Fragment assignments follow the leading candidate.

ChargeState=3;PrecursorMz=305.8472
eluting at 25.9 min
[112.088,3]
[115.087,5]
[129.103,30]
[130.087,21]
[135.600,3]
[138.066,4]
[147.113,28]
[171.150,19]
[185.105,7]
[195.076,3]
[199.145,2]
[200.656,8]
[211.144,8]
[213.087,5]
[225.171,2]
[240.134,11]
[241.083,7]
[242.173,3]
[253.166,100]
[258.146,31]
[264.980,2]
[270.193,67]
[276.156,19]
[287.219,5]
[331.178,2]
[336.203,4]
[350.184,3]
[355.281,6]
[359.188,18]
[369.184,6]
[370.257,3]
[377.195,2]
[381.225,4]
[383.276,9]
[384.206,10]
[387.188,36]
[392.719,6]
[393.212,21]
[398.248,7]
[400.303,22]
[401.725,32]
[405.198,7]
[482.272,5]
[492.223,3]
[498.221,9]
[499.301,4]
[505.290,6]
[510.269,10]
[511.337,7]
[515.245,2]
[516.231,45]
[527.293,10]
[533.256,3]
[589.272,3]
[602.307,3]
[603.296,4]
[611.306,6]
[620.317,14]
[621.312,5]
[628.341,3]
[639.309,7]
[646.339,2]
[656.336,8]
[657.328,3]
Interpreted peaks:
| m/z | ion |
|---|---|
| 112.088 | imm(R-NH3) |
| 129.103 | y1-H2O |
| 130.087 | y1-NH3 |
| 135.600 | b2++ |
| 147.113 | y1 |
| 253.166 | b2-NH3 |
| 258.146 | y2-H2O |
| 270.193 | b2 |
| 276.156 | y2 |
| 355.281 | a3 |
| 383.276 | b3 |
| 387.188 | y3-H2O |
| 392.719 | y6-H2O++ |
| 393.212 | y6-NH3++ |
| 401.725 | y6++ |
| 405.198 | y3 |
| 511.337 | b4 |
| 515.245 | y4-H2O |
| 516.231 | y4-NH3 |
| 527.293 | int. RLQE |
| 533.256 | y4 |
| 646.339 | y5 |
Top candidate: LRLQEEK (very high)
Modifications: none; Formula: C39H70N12O13; Precursor mass error: +1.4 ppm; Bonds covered: 6 of 6; Order not shown by the fragments: none

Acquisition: The specimen is from Homo sapiens. Digestion of the proteins employed trypsin. Fragmentation by HCD.